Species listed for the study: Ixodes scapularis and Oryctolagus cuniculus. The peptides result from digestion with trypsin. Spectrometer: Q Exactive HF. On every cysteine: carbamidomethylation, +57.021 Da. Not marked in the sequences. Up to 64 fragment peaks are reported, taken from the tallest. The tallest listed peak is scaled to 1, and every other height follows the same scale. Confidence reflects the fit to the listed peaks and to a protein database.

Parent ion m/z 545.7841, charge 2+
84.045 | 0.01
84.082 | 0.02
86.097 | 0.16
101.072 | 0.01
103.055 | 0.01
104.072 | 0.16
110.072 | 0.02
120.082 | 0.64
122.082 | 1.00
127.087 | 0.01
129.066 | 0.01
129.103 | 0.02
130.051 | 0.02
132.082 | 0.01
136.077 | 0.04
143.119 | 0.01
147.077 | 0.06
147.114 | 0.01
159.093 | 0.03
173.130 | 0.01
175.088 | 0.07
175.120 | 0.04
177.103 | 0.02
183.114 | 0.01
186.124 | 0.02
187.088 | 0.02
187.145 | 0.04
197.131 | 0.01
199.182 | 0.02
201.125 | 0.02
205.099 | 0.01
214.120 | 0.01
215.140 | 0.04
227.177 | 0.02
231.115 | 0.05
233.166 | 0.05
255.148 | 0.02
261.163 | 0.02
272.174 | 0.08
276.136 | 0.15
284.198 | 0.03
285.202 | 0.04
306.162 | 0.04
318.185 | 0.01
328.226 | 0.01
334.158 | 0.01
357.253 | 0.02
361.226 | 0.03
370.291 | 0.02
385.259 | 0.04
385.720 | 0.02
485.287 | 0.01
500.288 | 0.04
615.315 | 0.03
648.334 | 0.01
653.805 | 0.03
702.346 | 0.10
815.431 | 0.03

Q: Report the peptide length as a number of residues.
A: Peptide length = 10 residues.

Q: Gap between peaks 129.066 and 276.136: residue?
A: A residue mass of 147.068, that of phenylalanine (F), matches the observed gap of 147.070.

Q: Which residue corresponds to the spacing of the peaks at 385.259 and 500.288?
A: The separation is 115.029, consistent with aspartate (D) at residue mass 115.027.

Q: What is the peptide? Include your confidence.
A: {"AGFLSDDIPR": "99%"}

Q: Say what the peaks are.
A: {"imm(L/I)": 86.097, "a2": 101.072, "imm(F)": 120.082, "b2": 129.066, "y1": 175.120, "y2-NH3": 255.148, "y2": 272.174, "b3": 276.136, "int. GFL": 318.185, "y3": 385.259, "y4": 500.288, "y5": 615.315, "y6": 702.346, "y7": 815.431}

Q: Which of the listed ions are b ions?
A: b2 and b3.